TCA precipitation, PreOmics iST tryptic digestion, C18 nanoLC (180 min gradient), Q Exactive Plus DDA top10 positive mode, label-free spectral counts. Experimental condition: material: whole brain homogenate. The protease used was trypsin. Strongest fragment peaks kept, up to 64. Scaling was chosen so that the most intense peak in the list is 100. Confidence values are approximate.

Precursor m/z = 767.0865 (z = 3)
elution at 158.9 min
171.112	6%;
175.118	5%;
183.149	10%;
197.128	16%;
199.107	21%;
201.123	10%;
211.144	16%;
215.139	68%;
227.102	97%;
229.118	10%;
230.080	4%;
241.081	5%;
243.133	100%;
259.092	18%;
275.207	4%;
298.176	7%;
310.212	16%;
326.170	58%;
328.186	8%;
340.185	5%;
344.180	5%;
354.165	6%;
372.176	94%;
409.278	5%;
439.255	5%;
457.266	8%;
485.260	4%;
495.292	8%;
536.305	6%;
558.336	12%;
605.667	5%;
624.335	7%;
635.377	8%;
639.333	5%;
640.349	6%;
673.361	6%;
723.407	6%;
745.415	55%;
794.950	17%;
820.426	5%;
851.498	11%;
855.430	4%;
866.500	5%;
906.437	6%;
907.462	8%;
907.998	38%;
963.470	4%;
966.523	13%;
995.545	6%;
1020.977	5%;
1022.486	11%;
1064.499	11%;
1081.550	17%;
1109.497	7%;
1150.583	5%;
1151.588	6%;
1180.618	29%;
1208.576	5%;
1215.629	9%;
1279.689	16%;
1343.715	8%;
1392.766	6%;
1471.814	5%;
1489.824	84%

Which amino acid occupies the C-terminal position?
That is lysine (K).

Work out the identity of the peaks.
275.21	y2
495.29	y4
624.34	y5
723.41	y6
851.50	y7
966.52	y8
1081.55	y9
1180.62	y10
1279.69	y11
640.35	y11^2
1392.77	y12
1489.82	y13
745.42	y13^2
794.95	y14^2
908.00	y16^2
243.13	b2
372.18	b3
485.26	b4
1471.81	y13-18
354.17	b3-18
215.14	a2
344.18	a3
457.27	a4
183.15	internal-IP-28
197.13	internal-VP
199.11	internal-PE-28
201.12	internal-EV-28
211.14	internal-IP
227.10	internal-PE
229.12	internal-EV
241.08	internal-EE-18
259.09	internal-EE
310.21	internal-VPL
326.17	internal-PEV
340.19	internal-EIP
409.28	internal-VPLV
439.26	internal-IPEV
536.31	internal-PEVPL
635.38	internal-PEVPLV
639.33	internal-PLVVDD

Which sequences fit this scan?
IEEIPEVPLVVDDKVEGYKK, probability 99%

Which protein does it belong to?
Ribosomal protein L4 (rpl4, Q7ZW95), residues 144 to 163.